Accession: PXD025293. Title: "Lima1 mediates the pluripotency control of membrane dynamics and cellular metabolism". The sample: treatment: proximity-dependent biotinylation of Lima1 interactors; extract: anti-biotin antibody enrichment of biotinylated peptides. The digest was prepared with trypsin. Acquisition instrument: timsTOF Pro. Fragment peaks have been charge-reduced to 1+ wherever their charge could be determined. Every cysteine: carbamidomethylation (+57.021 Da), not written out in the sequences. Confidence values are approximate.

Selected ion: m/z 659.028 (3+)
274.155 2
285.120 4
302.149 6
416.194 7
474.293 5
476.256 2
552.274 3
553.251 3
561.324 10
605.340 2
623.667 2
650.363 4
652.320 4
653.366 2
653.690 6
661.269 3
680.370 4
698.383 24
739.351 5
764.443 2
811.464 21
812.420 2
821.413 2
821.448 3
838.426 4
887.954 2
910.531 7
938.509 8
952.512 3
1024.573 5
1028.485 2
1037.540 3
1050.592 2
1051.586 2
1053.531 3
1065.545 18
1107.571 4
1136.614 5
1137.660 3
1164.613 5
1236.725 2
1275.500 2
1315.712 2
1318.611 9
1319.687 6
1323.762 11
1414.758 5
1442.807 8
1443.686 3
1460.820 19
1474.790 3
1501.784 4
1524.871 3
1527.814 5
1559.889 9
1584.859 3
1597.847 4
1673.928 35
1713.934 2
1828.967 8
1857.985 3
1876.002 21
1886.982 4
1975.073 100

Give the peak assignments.
474.293 → y4
561.324 → y5
698.383 → y6
811.464 → y7
910.531 → y8
1024.573 → y9
1137.660 → y10
1236.725 → y11
1323.762 → y12
1460.820 → y13
1559.889 → y14
1673.928 → y15
1876.002 → y16
938.509 → y16++
302.149 → b2
416.194 → b3
652.320 → b5
739.351 → b6
838.426 → b7
476.256 → b8++
1065.545 → b9
1164.613 → b10
1414.758 → b12
1501.784 → b13
1713.934 → b15
1828.967 → b16
680.370 → y6-H2O
1442.807 → y13-H2O
1857.985 → y16-H2O
1597.847 → b14-NH3
274.155 → a2
1136.614 → a10
1975.073 → prec
553.251 → int. W[Oxidation]NVH

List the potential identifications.
VW[Oxidation]NVHSVLNVLHSLVDK
Certainty: 0.90
Close rivals: nothing close

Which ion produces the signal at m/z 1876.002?
m/z 1876.002 is identified as y16, representing the last 16 residues (WNVHSVLNVLHSLVDK), charge 1+.